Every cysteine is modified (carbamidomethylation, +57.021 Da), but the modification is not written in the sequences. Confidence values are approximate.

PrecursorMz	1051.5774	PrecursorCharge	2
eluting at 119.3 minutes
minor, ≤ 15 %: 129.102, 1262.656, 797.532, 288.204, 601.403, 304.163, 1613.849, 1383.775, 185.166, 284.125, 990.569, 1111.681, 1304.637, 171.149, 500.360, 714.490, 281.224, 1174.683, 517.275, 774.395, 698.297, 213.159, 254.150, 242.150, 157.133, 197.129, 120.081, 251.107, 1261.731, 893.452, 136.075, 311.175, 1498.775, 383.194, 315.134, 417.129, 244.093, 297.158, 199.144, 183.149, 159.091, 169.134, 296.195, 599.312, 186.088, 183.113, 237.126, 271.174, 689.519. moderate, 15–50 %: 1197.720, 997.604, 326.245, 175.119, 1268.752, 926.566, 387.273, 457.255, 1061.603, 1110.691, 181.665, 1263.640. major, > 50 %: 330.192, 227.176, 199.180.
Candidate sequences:
#1 ILVVDDDASLAEM(ox)LTIVLR	0.99
PTMs: oxidation on M13
Share of listed intensity explained: 51%
Backbone bonds with an ion: 12 of 18
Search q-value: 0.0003
Protein: DNA-binding response regulator MtrA (mtrA, P9WGM7)
Location: 8-26
Protein's organism: Mycobacterium tuberculosis
Measured neutral mass: 2101.140 Da
Residues the ladder does not order: V4-A8, E12-M13
Labelled peaks: 175.119 -> y1, 199.180 -> a2, 227.176 -> b2, 271.174 -> y2-NH3, 288.204 -> y2, 326.245 -> b3, 387.273 -> y3, 417.129 -> internal-DDDA, 500.360 -> y4, 601.403 -> y5, 714.490 -> y6, 797.532 -> y7-CH4SO, 926.566 -> y8-CH4SO, 990.569 -> y8, 997.604 -> y9-CH4SO, 1061.603 -> y9, 1110.691 -> y10-CH4SO, 1174.683 -> y10, 1197.720 -> y11-CH4SO, 1261.731 -> y11, 1613.849 -> y15-CH4SO

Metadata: Taxonomy: Mycobacterium tuberculosis H37Rv. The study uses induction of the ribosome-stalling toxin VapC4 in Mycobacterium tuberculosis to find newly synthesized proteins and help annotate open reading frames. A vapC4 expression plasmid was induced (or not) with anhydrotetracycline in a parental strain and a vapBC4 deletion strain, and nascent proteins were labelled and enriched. Enzyme used for proteolysis: trypsin. Acquisition instrument: Orbitrap Eclipse.